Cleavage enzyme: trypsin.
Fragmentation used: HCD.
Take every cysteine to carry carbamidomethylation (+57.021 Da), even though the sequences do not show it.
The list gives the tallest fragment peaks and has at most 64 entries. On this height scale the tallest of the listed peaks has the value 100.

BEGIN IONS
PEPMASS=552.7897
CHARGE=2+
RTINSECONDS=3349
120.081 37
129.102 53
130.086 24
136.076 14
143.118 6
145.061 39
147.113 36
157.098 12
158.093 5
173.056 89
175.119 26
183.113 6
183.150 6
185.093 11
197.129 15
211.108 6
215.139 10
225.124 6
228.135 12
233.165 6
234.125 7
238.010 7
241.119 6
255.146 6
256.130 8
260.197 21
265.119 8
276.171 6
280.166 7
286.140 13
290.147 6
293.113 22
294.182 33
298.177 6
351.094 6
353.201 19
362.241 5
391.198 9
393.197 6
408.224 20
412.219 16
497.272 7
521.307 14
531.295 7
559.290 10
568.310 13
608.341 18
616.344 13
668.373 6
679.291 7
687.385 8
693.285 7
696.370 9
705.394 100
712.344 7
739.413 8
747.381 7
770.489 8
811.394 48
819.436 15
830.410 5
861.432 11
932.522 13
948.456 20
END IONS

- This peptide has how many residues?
  Residues: 9.

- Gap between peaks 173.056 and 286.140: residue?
  For a gap of 113.084, the match is leucine or isoleucine (L/I), with residue mass 113.084.

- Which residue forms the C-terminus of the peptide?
  Lysine [K].

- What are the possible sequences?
    (carb)-ELNPSLNFK 99%

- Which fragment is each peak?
  147.113 [y1], 294.182 [y2], 408.224 [y3], 521.307 [y4], 608.341 [y5], 705.394 [y6], 353.201 [y6^2], 819.436 [y7], 932.522 [y8], 173.056 [b1], 286.140 [b2], 811.394 [b7], 129.102 [y1-H2O], 130.086 [y1-NH3], 276.171 [y2-H2O], 391.198 [y3-NH3], 687.385 [y6-H2O], 145.061 [a1], 157.098 [internal PS-CO], 185.093 [internal PS], 228.135 [internal LN], 280.166 [internal PSL-H2O], 298.177 [internal PSL], 412.219 [internal LNPS], 559.290 [internal PSLNF], 120.081 [immonium F]

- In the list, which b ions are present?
  b1, b2 and b7.

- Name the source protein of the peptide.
  CCR4-NOT transcription complex subunit 1 (CNOT1, A5YKK6), residues 347 to 355.

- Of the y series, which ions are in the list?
  y1, y2, y3, y4, y5, y6, y7 and y8.

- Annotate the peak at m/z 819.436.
  m/z 819.436, ion y7, the last 7 residues (NPSLNFK), charge 1+.